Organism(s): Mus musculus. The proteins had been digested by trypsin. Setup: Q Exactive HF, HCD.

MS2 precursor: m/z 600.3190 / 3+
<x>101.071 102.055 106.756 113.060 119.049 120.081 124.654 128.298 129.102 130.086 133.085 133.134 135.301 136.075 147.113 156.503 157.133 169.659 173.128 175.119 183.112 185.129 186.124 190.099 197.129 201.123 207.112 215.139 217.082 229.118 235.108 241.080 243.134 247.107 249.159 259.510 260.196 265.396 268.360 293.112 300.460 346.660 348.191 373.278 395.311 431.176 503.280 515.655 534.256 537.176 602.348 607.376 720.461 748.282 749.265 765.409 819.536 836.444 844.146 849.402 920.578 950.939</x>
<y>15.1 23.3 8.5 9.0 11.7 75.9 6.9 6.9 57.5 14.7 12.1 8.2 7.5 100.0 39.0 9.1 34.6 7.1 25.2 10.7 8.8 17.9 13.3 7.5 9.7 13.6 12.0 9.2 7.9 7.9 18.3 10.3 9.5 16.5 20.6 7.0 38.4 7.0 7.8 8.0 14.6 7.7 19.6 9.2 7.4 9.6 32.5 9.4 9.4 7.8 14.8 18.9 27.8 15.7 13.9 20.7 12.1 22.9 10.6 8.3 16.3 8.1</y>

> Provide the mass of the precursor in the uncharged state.
Mass (neutral) 1797.935 Da, computed as (m/z − 1.00728) × 3.

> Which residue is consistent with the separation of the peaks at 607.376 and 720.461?
Measured gap 113.085 versus residue mass 113.084: a match to leucine or isoleucine (L/I).

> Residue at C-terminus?
Residue: lysine (K).

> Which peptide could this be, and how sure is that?
1) QYEEDTLTVLAYLLK	99%

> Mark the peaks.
{"147.11": "y1", "260.20": "y2", "373.28": "y3", "607.38": "y5", "720.46": "y6", "819.54": "y7", "920.58": "y8", "503.28": "y13+++", "129.10": "y1-H2O", "130.09": "y1-NH3", "748.28": "b6-H2O", "749.27": "b6-NH3", "101.07": "a1", "348.19": "internal LAY", "102.06": "immonium E", "136.08": "immonium Y"}